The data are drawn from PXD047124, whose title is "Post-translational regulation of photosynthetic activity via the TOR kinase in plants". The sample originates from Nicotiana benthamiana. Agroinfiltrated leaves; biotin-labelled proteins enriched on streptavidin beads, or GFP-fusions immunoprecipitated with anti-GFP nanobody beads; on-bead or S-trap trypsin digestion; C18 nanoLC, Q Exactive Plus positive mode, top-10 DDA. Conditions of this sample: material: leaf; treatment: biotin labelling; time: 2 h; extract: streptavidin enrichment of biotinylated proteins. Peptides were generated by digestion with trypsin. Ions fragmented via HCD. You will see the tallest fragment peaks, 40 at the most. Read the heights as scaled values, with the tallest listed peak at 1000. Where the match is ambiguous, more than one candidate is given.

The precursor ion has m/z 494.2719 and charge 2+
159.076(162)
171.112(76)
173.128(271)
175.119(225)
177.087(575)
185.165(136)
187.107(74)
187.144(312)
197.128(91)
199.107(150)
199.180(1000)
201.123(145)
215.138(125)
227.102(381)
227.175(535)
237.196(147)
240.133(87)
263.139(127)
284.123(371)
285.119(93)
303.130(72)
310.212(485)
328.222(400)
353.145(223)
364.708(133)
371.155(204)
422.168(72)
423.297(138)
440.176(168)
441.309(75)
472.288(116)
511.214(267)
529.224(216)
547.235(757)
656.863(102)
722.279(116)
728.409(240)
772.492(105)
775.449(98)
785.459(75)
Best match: LITLPEGSSA, probability 0.90
Modified residues: none | Formula: C43H74N10O16 | Precursor error: +0.8 ppm | Explained intensity: 66% | Backbone bonds with an ion: 4 of 9 | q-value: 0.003 | Neutral mass: 986.529 Da
Fragment annotation: 177.087 (y2); 547.235 (y6); 227.175 (b2); 328.222 (b3); 441.309 (b4); 159.076 (y2-H2O); 303.130 (y4-H2O); 529.224 (y6-H2O); 310.212 (b3-H2O); 423.297 (b4-H2O); 199.180 (a2); 187.144 (internal IT-CO); 197.128 (internal IT-H2O); 199.107 (internal PE-CO); 215.138 (internal IT); 227.102 (internal PE); 284.123 (internal PEG); 371.155 (internal PEGS)